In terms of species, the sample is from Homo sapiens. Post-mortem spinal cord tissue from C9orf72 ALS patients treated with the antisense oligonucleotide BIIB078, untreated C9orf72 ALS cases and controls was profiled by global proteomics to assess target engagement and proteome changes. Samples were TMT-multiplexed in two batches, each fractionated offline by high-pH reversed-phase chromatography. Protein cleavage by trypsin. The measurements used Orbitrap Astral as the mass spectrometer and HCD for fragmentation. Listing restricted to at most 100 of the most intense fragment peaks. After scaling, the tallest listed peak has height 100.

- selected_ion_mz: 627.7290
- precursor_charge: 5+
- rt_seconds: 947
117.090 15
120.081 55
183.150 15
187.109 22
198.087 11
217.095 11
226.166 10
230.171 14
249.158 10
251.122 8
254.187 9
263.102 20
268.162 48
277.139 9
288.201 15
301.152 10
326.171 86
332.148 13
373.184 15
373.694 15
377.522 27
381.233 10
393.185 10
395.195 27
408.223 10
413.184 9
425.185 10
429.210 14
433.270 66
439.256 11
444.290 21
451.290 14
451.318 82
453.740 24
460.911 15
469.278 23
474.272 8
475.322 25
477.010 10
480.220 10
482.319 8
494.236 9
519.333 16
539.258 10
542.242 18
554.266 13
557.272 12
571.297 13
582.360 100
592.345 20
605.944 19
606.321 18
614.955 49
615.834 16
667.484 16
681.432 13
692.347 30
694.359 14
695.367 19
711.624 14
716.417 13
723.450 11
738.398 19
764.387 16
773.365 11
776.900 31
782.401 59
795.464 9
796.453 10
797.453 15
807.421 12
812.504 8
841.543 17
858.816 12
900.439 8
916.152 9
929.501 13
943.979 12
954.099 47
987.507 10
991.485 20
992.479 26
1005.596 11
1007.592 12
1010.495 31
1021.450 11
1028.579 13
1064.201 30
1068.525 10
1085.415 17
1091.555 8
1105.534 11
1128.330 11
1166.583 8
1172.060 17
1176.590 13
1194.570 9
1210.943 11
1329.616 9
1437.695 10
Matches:
1. [+304.2071]-QFDSPMPSPFQGGSFTLPLDVMK[+304.2071] (fairly high)
Formula: C131[13C]14H222N28[15N]4O40S2 | Theoretical neutral mass: 3133.6114 Da | Error: -0.9 ppm | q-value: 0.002 | Protein: Microtubule-associated protein 2 (MAP2, P11137) | Neutral mass: 3133.609 Da | Order not shown by the fragments: F2-D3, P5-M6, P7-S8, P9-L19
Identified fragments: 120.081 is immonium F, 226.166 is y1++, 326.171 is int PLD, 373.184 is int PFQ, 413.184 is int SPMP, 429.210 is int PSPF, 433.270 is b1+, 439.256 is int LPLD, 451.318 is y1+, 557.272 is int PSPFQ, 582.360 is y2+, 681.432 is y3+, 695.367 is b3+, 764.387 is b4-H2O+, 782.401 is b4+, 796.453 is y4+, 992.479 is b6-H2O+, 1010.495 is b6+, 1166.583 is a8+, 1194.570 is b8+